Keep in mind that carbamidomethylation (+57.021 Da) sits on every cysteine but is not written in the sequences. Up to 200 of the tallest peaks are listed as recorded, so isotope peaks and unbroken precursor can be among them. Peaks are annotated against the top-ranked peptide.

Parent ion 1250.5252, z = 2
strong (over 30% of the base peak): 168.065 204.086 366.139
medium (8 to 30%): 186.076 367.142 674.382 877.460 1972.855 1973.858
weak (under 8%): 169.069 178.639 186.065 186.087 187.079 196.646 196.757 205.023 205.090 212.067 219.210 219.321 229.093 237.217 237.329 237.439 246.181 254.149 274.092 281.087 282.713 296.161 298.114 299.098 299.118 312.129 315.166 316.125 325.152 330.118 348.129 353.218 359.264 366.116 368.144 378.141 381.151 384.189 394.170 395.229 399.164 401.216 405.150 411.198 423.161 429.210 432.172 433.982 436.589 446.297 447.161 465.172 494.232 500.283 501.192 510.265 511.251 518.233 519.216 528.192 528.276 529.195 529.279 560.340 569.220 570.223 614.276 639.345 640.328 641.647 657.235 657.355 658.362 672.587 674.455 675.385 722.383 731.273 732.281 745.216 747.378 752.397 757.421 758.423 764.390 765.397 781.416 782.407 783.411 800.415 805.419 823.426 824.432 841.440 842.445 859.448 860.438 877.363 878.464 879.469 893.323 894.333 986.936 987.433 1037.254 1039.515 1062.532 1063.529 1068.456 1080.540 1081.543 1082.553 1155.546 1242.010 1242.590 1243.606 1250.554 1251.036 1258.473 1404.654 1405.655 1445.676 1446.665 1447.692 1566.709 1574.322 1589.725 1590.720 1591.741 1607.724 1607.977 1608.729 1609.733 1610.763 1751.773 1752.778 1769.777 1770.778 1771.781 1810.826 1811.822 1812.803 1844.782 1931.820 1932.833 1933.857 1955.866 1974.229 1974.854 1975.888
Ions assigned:
HexNAc-2H2O: 168.07
HexNAc-2H2O isotope: 169.07
HexNAc-H2O: 186.08
HexNAc-H2O isotope: 187.08
HexNAc: 204.09
HexNAc isotope: 205.09
b(3): 229.09
y(2): 246.18
int NLS: 315.17
HexHexNAc: 366.14
HexHexNAc isotope: 367.14
HexHexNAc 2nd isotope: 368.14
a(5): 401.22
b(5)-H2O: 411.20
b(5): 429.21
y(4): 446.30
a(6): 500.28
Hex2HexNAc: 528.19
b(6): 528.28
Hex2HexNAc isotope: 529.20
b(6) isotope: 529.28
y(5): 560.34
Y0: 674.38
Y0 isotope: 675.39
Y1: 877.46
Y1 isotope: 878.46
Y1 2nd isotope: 879.47
Y2: 1080.54
Y2 isotope: 1081.54
Y2 2nd isotope: 1082.55
Y3: 1242.59
Y4: 1404.65
Y4 isotope: 1405.66
Y5: 1566.71
Peptide candidates: {"GGN[Glycan:HexNAc5Hex5]LSVK": "probable, 90%"}
Chemical formula: C98H166N14O60; Theoretical neutral mass: 2499.0369 Da; Intensity explained: 67%; Cleavages seen: 4 of 6; Order taken from the database: L4-S5

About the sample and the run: For digestion, trypsin was used. The data were collected using HCD fragmentation.